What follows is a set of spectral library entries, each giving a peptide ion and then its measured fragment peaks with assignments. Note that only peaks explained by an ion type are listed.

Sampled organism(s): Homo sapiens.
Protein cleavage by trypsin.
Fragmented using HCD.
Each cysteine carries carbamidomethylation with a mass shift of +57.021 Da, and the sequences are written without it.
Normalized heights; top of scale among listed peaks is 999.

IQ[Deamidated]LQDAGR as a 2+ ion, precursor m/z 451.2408
112.088		11 = R-NH3 immonium,
158.093		34 = y1-NH3,
175.119		92 = y1,
215.117		21 = y2-NH3,
215.139		419 = a2,
225.124		64 = b2-H2O,
232.141		41 = y2,
242.150		122 = int. LQ,
243.134		356 = b2,
244.093		24 = int. QD,
264.630		33 = y5-H2O++,
273.636		31 = y5++,
303.178		315 = y3,
330.178		48 = y6++,
356.219		22 = b3,
357.178		29 = int. LQD,
401.176		23 = y4-NH3,
418.205		281 = y4,
428.213		55 = int. LQDA,
528.251		46 = y5-H2O,
529.239		123 = y5-NH3,
546.264		350 = y5,
642.322		30 = y6-NH3,
659.348		999 = y6,
770.381		113 = y7-H2O,
788.392		299 = y7
Chance of being right: 99%